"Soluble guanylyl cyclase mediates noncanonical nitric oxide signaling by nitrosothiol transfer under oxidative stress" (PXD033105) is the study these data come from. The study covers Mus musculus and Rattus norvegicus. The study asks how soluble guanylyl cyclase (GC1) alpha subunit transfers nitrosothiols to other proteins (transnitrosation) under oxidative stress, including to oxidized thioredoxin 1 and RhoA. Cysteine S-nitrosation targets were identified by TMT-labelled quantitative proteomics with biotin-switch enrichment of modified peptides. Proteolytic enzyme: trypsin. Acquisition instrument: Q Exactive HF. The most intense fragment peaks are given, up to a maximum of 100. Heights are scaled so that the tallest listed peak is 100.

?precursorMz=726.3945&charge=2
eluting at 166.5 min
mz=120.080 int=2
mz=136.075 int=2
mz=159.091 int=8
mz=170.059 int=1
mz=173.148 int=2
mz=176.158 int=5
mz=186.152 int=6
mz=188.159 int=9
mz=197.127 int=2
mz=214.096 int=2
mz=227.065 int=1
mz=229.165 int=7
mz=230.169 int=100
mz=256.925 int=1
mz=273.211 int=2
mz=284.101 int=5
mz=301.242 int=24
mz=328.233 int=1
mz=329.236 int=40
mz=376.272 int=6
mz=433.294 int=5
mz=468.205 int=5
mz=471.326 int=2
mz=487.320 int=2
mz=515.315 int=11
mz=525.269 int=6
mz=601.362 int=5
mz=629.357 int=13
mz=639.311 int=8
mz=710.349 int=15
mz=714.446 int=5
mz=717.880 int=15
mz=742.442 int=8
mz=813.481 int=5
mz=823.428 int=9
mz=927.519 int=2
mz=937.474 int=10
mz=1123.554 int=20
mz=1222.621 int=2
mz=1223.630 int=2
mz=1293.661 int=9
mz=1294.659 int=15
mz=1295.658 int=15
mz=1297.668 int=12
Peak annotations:
m/z 230.169: whole tag
m/z 329.236: b1
m/z 301.242: a1
m/z 1123.554: y7
m/z 717.880: parent-NH3²⁺
m/z 710.349: y4
m/z 629.357: b3
m/z 515.315: b2
m/z 937.474: y6
m/z 823.428: y5
m/z 742.442: b4
m/z 639.311: y3
m/z 159.091: Imm-W
m/z 525.269: y2
m/z 376.272: y1
m/z 714.446: a4
m/z 813.481: b5
m/z 601.362: a3
m/z 927.519: b6
m/z 487.320: a2
Best match: (+229.16)-VWNLANC(+45.99)K(+229.16)
Estimated probability: 99%
Intensity explained: 73%; Bonds covered: 7 of 7; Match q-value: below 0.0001